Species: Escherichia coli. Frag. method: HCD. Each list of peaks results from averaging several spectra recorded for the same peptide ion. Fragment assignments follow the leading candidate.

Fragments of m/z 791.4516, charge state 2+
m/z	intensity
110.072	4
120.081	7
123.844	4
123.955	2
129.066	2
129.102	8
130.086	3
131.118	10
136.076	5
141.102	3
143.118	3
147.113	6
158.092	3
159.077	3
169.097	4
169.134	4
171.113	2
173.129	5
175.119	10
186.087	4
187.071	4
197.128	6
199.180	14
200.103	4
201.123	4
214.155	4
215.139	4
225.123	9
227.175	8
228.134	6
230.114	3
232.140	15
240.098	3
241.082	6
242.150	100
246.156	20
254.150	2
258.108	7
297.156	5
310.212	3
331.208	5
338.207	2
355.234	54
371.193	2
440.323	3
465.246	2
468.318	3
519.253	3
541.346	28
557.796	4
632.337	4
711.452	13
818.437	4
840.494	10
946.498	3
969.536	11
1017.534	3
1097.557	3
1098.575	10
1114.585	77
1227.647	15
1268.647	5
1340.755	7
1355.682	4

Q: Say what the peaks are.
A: 175.119 y1, 246.156 y2, 519.253 y5, 632.337 y6, 818.437 y8, 946.498 y9, 1017.534 y10, 1114.585 y11, 557.796 y11++, 1340.755 y13, 242.150 b2, 355.234 b3, 468.318 b4, 158.092 y1-NH3, 1097.557 y11-NH3, 225.123 b2-NH3, 338.207 b3-NH3, 214.155 a2, 440.323 a4, 141.102 int(PA-CO), 159.077 int(AS), 169.097 int(PA), 187.071 int(DA), 199.180 int(II-CO), 200.103 int(AQ), 227.175 int(II), 297.156 int(PAQ)

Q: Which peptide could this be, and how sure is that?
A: LQIIPAQSVIASDAR
How sure: secure

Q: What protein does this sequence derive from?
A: Phosphate acyltransferase (plsX, P27247), residues 60 to 74.

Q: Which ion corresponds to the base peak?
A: That peak, m/z 242.150, is b2: the first 2 residues (LQ), charge 1+.